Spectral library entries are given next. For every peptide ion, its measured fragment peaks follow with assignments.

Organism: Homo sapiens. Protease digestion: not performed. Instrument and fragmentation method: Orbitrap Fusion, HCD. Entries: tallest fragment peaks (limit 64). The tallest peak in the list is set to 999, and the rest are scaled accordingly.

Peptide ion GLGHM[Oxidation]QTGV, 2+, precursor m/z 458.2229
80.947 57
84.044 129 Q-NH3 immonium
84.081 305
86.096 999 L/I immonium
87.055 102
89.945 71
105.759 63
110.071 526 H immonium
118.086 538 y1
129.102 823
136.076 69
143.118 881 a2
157.133 144
159.076 154 int TG
167.093 106 int GH-CO
171.113 251 b2
173.486 221
175.107 676 y2
192.078 68
194.616 76
195.087 309 int GH
235.119 72
265.131 103
273.561 65
276.155 210 y3
278.126 69
285.794 62
317.183 77
337.198 78
339.655 80
342.122 93 int GHM[Oxidation]
348.660 83
356.735 61
359.148 72
362.162 81 b7-H2O²⁺
371.171 144 b7²⁺
385.685 84
390.675 131 b8-H2O²⁺
399.681 134 b8²⁺
412.850 123
426.219 108 prec-CH4SO²⁺
435.218 108
435.867 97
436.465 98
440.212 133
448.228 133 b5-CH4SO
449.216 497 prec-H2O²⁺
512.228 117 b5
524.329 85
526.206 79
528.200 75
536.710 176
576.293 98
609.234 80
628.247 83
636.540 66
640.286 234 b6
657.293 67
730.520 82
732.428 86
741.333 459 b7
745.328 228 y7
798.354 219 b8
823.944 88
Match probability: 98%

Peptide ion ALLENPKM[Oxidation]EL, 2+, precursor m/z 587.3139
84.044 39 E-H2O immonium
84.081 101 K-NH3 immonium
86.096 938 L/I immonium
102.055 42 E immonium
129.102 298
132.102 142 y1
157.134 999 a2
173.480 74
185.129 815 b2
195.077 53
197.129 55
199.181 69 int LL-CO
215.139 187
226.082 50 int EN-H2O
226.155 548 int PK
227.176 46 int LL
243.134 401 y2-H2O
244.093 81 int EN
253.191 62
261.145 61 y2
277.086 70 int M[Oxidation]E
291.182 43
298.213 258 b3
306.146 81
309.192 47
323.171 61
340.198 97 int NPK
344.182 55 y3-CH4SO
357.177 104 int LEN
373.191 76 int PKM[Oxidation]
390.170 39 y3-H2O
408.180 168 y3
427.256 192 b4
434.204 40
438.235 39
472.277 54 y4-CH4SO
487.235 41 int NPKM[Oxidation]
495.253 316 y8²⁺
502.234 120 int PKM[Oxidation]E
521.767 326 b9²⁺
536.276 169 y4
541.298 157 b5
555.314 80 prec-CH4SO²⁺
564.312 50
569.330 258 y5-CH4SO
578.308 159 prec-H2O²⁺
581.274 45
615.316 73 y5-H2O
616.276 111
633.328 836 y5
665.362 47
683.373 72 y6-CH4SO
729.362 103 y6-H2O
745.319 43
747.371 581 y6
766.445 49 b7
794.404 82
812.411 81 y7-CH4SO
858.402 237 y7-H2O
876.413 447 y7
913.482 132 b8
925.499 105 y8-CH4SO
989.496 510 y8
1042.522 160 b9
Match probability: 99%

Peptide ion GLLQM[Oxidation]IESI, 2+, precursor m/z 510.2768
84.044 63 E-H2O immonium
84.080 68
86.096 999 L/I immonium
87.055 67
101.071 49 Q immonium
102.055 35 E immonium
118.086 120
120.080 154
129.102 71
132.102 269 y1
136.075 72
143.118 140 a2
152.070 42
171.113 73 b2
173.128 309
173.485 64
185.128 35
185.165 79
186.123 41
197.129 32
198.076 76
199.180 38 int LL-CO
200.103 103
201.123 184 y2-H2O
213.160 64
215.102 106
219.134 254 y2
227.175 45 int LL
228.134 34
232.129 204
242.149 48 int LQ
243.134 73 int IE
272.160 40
284.197 37 b3
318.146 35
320.127 54
330.166 34 y3-H2O
345.213 55
348.176 43 y3
363.166 46
400.220 60
452.251 31
455.287 32
500.257 51
501.270 43 prec-H2O²⁺
501.771 126
507.717 33
545.271 46
554.355 37
559.291 56 b5
563.282 70
589.333 33
658.356 54
672.374 63 b6
676.366 148
771.442 42
789.450 144
801.417 139 b7
820.454 40
870.438 40 b8-H2O
886.465 32
888.449 111 b8
903.492 59
904.478 62
Match probability: 99%

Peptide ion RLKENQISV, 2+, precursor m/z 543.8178
84.045 218 E-H2O immonium
84.081 123 K-NH3 immonium
86.097 583 L/I immonium
87.056 95 N immonium
101.072 114 Q immonium
102.056 144 E immonium
112.088 68 R-NH3 immonium
118.087 123 y1
129.067 65
129.103 108
157.110 80
159.114 130
195.115 71
197.130 75
201.126 81 int IS
205.120 333 y2
225.173 120
226.085 100
242.200 126 a2
255.166 71 b4-H2O²⁺
270.195 434 b2
287.222 125
309.159 74
321.194 115 b5²⁺
329.707 201
368.197 171
373.223 66
376.711 138 b6-NH3²⁺
385.224 135 b6²⁺
386.250 141
398.292 136 b3
410.742 174
419.256 586
420.192 120
424.740 148
427.769 999
428.740 96
432.761 92 b7-H2O²⁺
433.254 223 b7-NH3²⁺
441.767 310 b7²⁺
462.772 100
471.285 93
476.770 84 b8-NH3²⁺
485.283 167 b8²⁺
494.288 108
499.341 76 a4
509.325 178 b4-H2O
527.336 197 b4
534.818 95 prec-H2O²⁺
535.314 123 prec-NH3²⁺
596.359 79
606.343 84
610.375 67
624.354 101 b5-NH3
638.370 160
641.380 302 b5
658.407 227
724.419 63
741.445 251 a6
752.412 124 b6-NH3
769.440 470 b6
854.531 276 a7
856.474 152
882.525 227 b7
Match probability: 99%